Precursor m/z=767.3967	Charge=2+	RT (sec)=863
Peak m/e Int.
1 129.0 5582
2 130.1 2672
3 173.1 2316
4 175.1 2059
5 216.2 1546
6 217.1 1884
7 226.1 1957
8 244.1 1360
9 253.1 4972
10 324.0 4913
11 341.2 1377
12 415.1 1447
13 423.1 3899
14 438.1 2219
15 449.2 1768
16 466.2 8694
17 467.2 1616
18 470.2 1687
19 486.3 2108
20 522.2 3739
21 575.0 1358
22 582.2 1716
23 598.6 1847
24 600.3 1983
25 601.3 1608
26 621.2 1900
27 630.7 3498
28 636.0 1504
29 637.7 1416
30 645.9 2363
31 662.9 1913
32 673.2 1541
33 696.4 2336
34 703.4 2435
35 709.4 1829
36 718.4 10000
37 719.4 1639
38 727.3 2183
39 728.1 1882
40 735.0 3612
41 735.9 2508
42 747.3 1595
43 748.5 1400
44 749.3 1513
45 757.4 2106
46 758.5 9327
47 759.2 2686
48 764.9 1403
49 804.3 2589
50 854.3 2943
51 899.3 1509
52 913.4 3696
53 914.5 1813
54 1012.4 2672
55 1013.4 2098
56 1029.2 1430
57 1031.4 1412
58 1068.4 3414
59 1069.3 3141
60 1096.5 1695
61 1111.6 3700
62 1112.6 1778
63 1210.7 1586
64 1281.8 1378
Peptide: [Acetyl]-SNGGGAGGLGAARPPPR, confident, 99%
Chemical formula: C63H104N24O21
Calculated mass: 1532.7808 Da
Share of listed intensity explained: 28%
Backbone bonds with an ion: 6 of 16
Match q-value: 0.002
Stretches of unproven order: S1-N2, L9-R13
Fragment assignments:
175.1,y1
216.2,a2
226.1,b2-H2O
244.1,b2
341.2,b4-NH3
415.1,b5
449.2,y4-NH3
466.2,y4
467.2,y4 isotope
486.3,b6
582.2,b8-H2O
600.3,b8
645.9,y15++
747.3,y7-NH3
758.5,precursor-H2O++
804.3,y8-NH3
1068.4,b13

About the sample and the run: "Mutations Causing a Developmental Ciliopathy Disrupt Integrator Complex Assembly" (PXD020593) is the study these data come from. Species in the dataset: Drosophila melanogaster and Homo sapiens. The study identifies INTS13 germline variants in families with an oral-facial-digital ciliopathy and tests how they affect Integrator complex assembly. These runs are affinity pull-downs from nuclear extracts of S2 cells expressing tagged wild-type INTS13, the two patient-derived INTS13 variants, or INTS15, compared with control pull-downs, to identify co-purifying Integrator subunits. Sample conditions: strain: S2. The digesting enzyme was trypsin. MS used: Orbitrap Fusion. MS2 resolution: low (0.5 m/z tolerance).